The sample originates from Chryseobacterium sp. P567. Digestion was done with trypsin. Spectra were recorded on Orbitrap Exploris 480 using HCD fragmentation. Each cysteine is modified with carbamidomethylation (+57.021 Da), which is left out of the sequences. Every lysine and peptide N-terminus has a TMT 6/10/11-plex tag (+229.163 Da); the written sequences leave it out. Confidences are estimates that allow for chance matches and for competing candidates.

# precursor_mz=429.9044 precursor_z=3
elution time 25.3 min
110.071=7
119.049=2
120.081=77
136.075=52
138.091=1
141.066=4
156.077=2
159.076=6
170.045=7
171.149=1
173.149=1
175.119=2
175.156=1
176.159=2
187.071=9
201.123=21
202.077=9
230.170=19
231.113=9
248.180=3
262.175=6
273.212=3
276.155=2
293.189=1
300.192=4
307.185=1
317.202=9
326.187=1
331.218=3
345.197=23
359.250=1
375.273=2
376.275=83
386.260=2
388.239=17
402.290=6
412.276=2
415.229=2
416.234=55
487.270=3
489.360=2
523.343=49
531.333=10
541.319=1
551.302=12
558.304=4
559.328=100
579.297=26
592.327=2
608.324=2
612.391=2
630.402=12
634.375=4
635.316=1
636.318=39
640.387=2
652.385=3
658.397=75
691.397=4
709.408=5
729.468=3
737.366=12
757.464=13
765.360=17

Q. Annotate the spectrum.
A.
* 120.08 = imm F
* 136.08 = imm Y
* 159.08 = internal GE-28
* 187.07 = internal GE
* 230.17 = tag ion
* 262.18 = y(2)^2
* 317.20 = a(1)
* 345.20 = b(1)
* 359.25 = y(1)-17
* 376.28 = y(1)
* 388.24 = a(2)
* 416.23 = b(2)
* 523.34 = y(2)
* 551.30 = a(3)
* 579.30 = b(3)
* 608.32 = a(4)
* 634.38 = y(3)-18
* 636.32 = b(4)
* 652.39 = y(3)
* 691.40 = y(4)-18
* 709.41 = y(4)
* 737.37 = a(5)
* 765.36 = b(5)

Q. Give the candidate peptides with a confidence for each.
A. DAYGEFK
Confidence: firm

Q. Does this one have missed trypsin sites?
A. Zero missed sites.